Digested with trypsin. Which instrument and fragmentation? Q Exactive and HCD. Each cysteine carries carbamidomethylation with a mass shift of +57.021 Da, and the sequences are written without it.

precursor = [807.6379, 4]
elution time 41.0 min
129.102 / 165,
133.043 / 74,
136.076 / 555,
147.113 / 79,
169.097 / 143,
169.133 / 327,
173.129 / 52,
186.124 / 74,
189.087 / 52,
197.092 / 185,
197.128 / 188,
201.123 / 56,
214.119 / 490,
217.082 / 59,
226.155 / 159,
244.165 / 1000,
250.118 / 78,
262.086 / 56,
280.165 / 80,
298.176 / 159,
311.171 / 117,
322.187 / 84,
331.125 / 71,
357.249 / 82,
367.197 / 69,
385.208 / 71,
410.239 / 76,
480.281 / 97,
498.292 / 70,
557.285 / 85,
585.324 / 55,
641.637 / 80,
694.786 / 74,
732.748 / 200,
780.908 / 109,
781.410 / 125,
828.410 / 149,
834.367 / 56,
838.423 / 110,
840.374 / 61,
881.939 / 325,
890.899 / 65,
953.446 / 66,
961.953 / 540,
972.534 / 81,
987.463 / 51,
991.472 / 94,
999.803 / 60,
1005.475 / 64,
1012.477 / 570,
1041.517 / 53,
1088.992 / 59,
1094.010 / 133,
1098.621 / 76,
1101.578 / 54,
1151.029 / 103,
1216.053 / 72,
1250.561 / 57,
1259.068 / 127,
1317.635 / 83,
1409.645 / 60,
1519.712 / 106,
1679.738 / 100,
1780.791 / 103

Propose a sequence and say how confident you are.
VNPVTSLSENYTCSDSEESSEKDKLAIPK [very strong]

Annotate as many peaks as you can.
y2 at 244.165, y18²⁺ at 1012.477, imm. Y at 136.076, y17²⁺ at 961.953, b2 at 214.119, int PV-CO at 169.133, y16²⁺ at 881.939, int PV at 197.128, b2-NH3 at 197.092, y1-H2O at 129.102, int PVT at 298.176, y2-H2O at 226.155, y19²⁺ at 1094.010, y22²⁺ at 1259.068, b8-NH3 at 781.410, b3 at 311.171, y15²⁺ at 838.423, y14²⁺ at 780.908, y20²⁺ at 1151.029, y3 at 357.249, y17³⁺ at 641.637, int PVT-H2O at 280.165, y1 at 147.113, b4 at 410.239, a2 at 186.124, imm. C(cam) at 133.043, int SEN at 331.125, int PVTS at 385.208, int PVTSL at 498.292, y17-NH3²⁺ at 953.446, y27³⁺ at 1005.475, y25²⁺ at 1409.645, int SE at 217.082, y22-NH3²⁺ at 1250.561, int TC at 262.086, int VT at 201.123, int PVTSLS at 585.324, b10 at 1041.517, int TS at 189.087, int VT-CO at 173.129

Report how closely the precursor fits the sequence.
Expected m/z 807.6370; deviation +1.2 ppm.

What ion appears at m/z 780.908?
m/z 780.908 represents y14²⁺, namely the last 14 residues (SEESSEKDKLAIPK), charge 2+.

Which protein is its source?
cGMP-inhibited 3',5'-cyclic phosphodiesterase 3A (PDE3A, Q14432), residues 395 to 423.

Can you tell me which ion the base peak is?
Assignment for m/z 244.165: y2, i.e. the last 2 residues (PK), charge 1+.